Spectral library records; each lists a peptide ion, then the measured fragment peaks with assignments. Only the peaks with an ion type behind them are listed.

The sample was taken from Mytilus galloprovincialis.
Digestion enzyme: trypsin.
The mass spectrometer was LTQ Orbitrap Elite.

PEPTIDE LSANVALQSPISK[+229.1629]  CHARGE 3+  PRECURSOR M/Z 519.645
101.071[12.5] imm Q;
173.128[12.3] a2;
183.113[10.0] b2-18;
201.123[10.1] b2;
230.170[35.0] intact tag;
254.150[9.1] b3-18;
273.119[13.9] SAN internal;
285.155[16.3] ANV internal;
356.194[3.9] ANVA internal;
372.188[5.9] SANV internal;
376.275[20.8] y1;
386.202[7.3] b4;
457.276[4.7] a5;
463.307[100.0] y2;
485.272[9.0] b5;
539.281[5.6] b6-17;
556.308[8.8] b6;
576.391[28.5] y3;
655.437[3.8] y4-18;
673.445[36.5] y4;
760.473[14.7] y5
ID confidence: very strong

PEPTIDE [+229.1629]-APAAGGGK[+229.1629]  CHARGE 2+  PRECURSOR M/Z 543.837
230.170[100.0] intact tag;
240.134[3.4] PAA internal;
273.212[38.8] a1;
301.207[26.8] b1;
376.275[9.0] y1;
398.259[3.1] b2;
433.295[5.2] y2;
441.302[2.3] a3;
469.295[3.2] b3;
490.318[10.0] y3;
512.337[5.7] a4;
540.333[3.0] b4;
547.340[20.3] y4;
618.378[19.0] y5;
654.380[2.0] b6;
689.414[14.1] y6;
786.467[41.3] y7
ID confidence: very strong

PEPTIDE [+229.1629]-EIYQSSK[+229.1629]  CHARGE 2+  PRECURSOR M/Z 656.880
101.071[2.0] imm Q;
136.076[8.1] imm Y;
230.170[100.0] intact tag;
331.218[36.3] a1;
359.213[79.7] b1;
376.276[13.7] y1;
444.302[20.2] a2;
463.308[14.1] y2;
472.297[36.4] b2;
550.340[29.9] y3;
607.367[6.8] a3;
635.360[27.0] b3;
660.386[2.1] y4-18;
661.373[4.2] y4-17;
678.399[20.0] y4;
735.425[9.0] a4;
763.419[22.0] b4;
822.452[2.1] a5;
832.436[2.0] b5-18;
841.461[25.4] y5;
850.451[5.6] b5;
937.479[2.8] b6;
954.548[8.0] y6;
1312.753[14.5] precursor
ID confidence: very strong